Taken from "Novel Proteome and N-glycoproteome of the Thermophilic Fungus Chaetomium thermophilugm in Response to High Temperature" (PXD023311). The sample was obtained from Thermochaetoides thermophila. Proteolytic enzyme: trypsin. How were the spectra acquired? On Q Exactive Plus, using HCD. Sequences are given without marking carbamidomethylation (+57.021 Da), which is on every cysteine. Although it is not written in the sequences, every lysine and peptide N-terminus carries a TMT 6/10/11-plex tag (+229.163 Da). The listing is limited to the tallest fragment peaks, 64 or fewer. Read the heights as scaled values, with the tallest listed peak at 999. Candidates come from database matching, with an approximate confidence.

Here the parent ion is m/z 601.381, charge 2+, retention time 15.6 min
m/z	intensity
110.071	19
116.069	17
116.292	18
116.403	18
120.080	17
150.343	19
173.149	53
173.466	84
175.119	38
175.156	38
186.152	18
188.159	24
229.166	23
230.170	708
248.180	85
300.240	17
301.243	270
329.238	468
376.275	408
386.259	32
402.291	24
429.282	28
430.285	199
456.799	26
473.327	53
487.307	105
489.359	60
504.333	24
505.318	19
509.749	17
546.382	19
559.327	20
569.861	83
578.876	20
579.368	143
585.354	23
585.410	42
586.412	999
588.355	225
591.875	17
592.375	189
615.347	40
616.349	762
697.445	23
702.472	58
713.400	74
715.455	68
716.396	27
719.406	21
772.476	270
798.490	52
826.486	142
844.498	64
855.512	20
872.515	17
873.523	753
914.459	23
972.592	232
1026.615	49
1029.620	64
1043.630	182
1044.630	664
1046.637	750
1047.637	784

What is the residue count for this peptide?
Residue count: 7.

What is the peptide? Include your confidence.
1. VTGEPLK, 99%

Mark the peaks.
376.275  y1
489.359  y2
586.412  y3
715.455  y4
772.476  y5
873.523  y6
329.238  b1
430.285  b2
487.307  b3
616.349  b4
713.400  b5
826.486  b6
697.445  y4-H2O
855.512  y6-H2O
301.243  a1
402.291  a2
588.355  a4
798.490  a6
592.375  parent-H2O^2+
230.170  tag ion

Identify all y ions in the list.
y1, y2, y3, y4, y5 and y6.